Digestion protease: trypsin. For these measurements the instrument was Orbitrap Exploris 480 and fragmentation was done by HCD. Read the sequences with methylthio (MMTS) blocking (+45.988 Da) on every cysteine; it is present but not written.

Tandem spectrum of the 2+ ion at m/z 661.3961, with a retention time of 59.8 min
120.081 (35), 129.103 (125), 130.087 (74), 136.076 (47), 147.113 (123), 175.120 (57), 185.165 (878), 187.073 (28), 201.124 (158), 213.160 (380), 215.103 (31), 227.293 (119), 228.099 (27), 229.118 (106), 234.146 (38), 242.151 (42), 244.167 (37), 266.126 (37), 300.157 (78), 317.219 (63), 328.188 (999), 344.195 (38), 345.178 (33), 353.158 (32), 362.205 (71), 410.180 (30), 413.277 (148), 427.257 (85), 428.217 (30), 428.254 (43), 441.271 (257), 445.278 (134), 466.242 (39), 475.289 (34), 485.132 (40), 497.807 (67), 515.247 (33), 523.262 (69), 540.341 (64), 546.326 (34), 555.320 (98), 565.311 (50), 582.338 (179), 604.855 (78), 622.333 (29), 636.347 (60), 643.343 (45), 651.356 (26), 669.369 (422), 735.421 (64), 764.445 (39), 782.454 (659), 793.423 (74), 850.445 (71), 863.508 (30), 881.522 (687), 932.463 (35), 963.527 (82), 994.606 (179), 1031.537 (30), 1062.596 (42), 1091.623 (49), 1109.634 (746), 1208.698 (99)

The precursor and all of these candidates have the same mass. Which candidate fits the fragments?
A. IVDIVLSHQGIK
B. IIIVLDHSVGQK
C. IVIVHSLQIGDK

Option: A; peptide: IVDIVLSHQGIK.

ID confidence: firm, 99%
Ions assigned: y1 = 147.113, y3 = 317.219, y4 = 445.278, y5 = 582.338, y6 = 669.369, y7 = 782.454, y8 = 881.522, y9 = 994.606, y9^2+ = 497.807, y10 = 1109.634, y10^2+ = 555.320, y11 = 1208.698, y11^2+ = 604.855, b2 = 213.160, b3 = 328.188, b4 = 441.271, b5 = 540.341, b10 = 1062.596, y1-18 = 129.103, y1-17 = 130.087, y4-17 = 428.254, y5-17 = 565.311, y6-18 = 651.356, y7-18 = 764.445, y8-18 = 863.508, y10-18 = 1091.623, a2 = 185.165, a4 = 413.277, internal LS = 201.124, internal VD = 215.103, internal DI = 229.118, internal HQ = 266.126, internal SHQ = 353.158, internal SHQG = 410.180, internal VDIV = 427.257, internal LSHQ = 466.242